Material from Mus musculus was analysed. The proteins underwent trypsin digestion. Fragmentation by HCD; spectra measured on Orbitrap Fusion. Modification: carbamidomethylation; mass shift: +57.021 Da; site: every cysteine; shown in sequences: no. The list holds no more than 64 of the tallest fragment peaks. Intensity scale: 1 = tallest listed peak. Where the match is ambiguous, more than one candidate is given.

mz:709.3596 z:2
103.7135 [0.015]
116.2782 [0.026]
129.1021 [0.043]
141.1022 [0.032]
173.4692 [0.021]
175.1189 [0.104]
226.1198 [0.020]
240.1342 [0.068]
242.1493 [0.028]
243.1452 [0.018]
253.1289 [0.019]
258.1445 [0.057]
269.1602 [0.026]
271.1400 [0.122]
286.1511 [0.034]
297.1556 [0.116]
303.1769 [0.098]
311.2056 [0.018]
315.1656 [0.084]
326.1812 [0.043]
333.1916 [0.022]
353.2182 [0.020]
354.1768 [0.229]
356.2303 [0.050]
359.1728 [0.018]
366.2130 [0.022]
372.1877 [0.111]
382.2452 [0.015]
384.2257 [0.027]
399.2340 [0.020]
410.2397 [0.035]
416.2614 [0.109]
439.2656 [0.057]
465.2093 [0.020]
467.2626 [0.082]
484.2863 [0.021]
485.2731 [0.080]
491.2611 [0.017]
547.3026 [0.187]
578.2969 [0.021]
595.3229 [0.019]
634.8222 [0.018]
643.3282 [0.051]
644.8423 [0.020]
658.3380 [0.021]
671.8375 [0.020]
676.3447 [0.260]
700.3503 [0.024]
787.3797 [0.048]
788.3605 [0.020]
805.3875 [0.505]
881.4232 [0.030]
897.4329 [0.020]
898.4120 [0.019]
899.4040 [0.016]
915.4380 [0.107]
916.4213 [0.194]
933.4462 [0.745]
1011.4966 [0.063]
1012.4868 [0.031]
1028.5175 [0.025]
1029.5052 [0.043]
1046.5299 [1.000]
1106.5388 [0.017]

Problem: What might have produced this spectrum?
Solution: EK[+114.0429]LQEEMLQR
ID confidence: near certain

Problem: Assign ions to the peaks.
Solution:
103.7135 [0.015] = none
116.2782 [0.026] = none
129.1021 [0.043] = none
141.1022 [0.032] = none
173.4692 [0.021] = none
175.1189 [0.104] = y1+
226.1198 [0.020] = none
240.1342 [0.068] = none
242.1493 [0.028] = int. LQ
243.1452 [0.018] = none
253.1289 [0.019] = none
258.1445 [0.057] = none
269.1602 [0.026] = none
271.1400 [0.122] = none
286.1511 [0.034] = y2-NH3+
297.1556 [0.116] = none
303.1769 [0.098] = y2+
311.2056 [0.018] = none
315.1656 [0.084] = none
326.1812 [0.043] = none
333.1916 [0.022] = none
353.2182 [0.020] = none
354.1768 [0.229] = b2-H2O+
356.2303 [0.050] = int. K[+114.0429]L
359.1728 [0.018] = none
366.2130 [0.022] = none
372.1877 [0.111] = b2+
382.2452 [0.015] = none
384.2257 [0.027] = none
399.2340 [0.020] = y3-NH3+
410.2397 [0.035] = none
416.2614 [0.109] = y3+
439.2656 [0.057] = none
465.2093 [0.020] = none
467.2626 [0.082] = b3-H2O+
484.2863 [0.021] = int. K[+114.0429]LQ
485.2731 [0.080] = b3+
491.2611 [0.017] = none
547.3026 [0.187] = y4+
578.2969 [0.021] = none
595.3229 [0.019] = b4-H2O+
634.8222 [0.018] = none
643.3282 [0.051] = none
644.8423 [0.020] = y9++
658.3380 [0.021] = y5-H2O+
671.8375 [0.020] = none
676.3447 [0.260] = y5+
700.3503 [0.024] = parent-H2O++
787.3797 [0.048] = y6-H2O+
788.3605 [0.020] = y6-NH3+
805.3875 [0.505] = y6+
881.4232 [0.030] = none
897.4329 [0.020] = none
898.4120 [0.019] = none
899.4040 [0.016] = none
915.4380 [0.107] = y7-H2O+
916.4213 [0.194] = y7-NH3+
933.4462 [0.745] = y7+
1011.4966 [0.063] = none
1012.4868 [0.031] = none
1028.5175 [0.025] = y8-H2O+
1029.5052 [0.043] = y8-NH3+
1046.5299 [1.000] = y8+
1106.5388 [0.017] = none